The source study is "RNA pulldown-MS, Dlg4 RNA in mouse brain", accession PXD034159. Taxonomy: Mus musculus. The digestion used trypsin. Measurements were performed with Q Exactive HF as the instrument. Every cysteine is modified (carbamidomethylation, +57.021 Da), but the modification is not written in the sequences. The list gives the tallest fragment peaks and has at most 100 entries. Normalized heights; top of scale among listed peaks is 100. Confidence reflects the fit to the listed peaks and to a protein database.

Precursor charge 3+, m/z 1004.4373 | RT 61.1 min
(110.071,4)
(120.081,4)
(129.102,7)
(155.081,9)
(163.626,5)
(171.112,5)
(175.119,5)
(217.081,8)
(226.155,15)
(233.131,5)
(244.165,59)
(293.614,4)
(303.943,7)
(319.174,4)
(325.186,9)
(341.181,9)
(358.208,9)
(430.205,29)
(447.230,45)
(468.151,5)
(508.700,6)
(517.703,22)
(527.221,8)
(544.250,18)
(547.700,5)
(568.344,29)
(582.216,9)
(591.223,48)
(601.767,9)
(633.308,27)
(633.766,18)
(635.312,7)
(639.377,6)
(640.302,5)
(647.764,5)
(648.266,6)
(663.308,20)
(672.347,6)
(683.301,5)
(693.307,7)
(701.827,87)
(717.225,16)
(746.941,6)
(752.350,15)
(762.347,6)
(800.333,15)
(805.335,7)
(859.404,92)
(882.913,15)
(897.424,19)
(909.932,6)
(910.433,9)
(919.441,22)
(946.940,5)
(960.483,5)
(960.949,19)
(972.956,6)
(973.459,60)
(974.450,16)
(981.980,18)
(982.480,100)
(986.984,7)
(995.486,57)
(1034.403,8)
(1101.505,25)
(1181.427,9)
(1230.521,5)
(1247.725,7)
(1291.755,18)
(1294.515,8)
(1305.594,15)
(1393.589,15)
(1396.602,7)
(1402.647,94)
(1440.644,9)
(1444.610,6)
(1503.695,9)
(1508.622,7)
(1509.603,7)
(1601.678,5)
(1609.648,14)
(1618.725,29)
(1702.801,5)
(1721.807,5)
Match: SSQHSLCSM[Oxidation]M[Oxidation]IVDTPGFQNPEWGGSAR, probability 0.99
PTMs: oxidation on M9 and oxidation on M10
Theoretical neutral mass: 3010.3008 Da
Intensity explained: 52%
Bond coverage: 16 of 26
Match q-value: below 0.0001
Source protein: Unconventional myosin-XVIIIa (Myo18a, Q9JMH9)
Location: 775-801
Protein's organism: Mus musculus
Precursor neutral mass: 3010.290 Da
Residues whose order the peaks leave open: S1-S5, S8-M9, G16-F17, Q18-N19, G23-A26
Annotation:
110.071 immonium H
120.081 immonium F
155.081 int PG
175.119 y1
217.081 int DT
430.205 y8^2+
447.230 y5
508.700 b9-H2O^2+
517.703 b9^2+
527.221 b5
544.250 int PGFQN
582.216 b10-H2O^2+
591.223 b10^2+
633.308 y6
640.302 b6
647.764 b11^2+
648.266 b11^2+ isotope
693.307 y13-NH3^2+
701.827 y13^2+
752.350 y14^2+
762.347 y7
800.333 b7
805.335 b14^2+
859.404 y8
1034.403 b9
1101.505 y10
1181.427 b10
1230.521 b11-CH4SO
1294.515 b11
1305.594 y12
1393.589 b12
1402.647 y13
1444.610 b13-CH4SO
1503.695 y14
1508.622 b13
1601.678 y15-NH3
1609.648 b14
1618.725 y15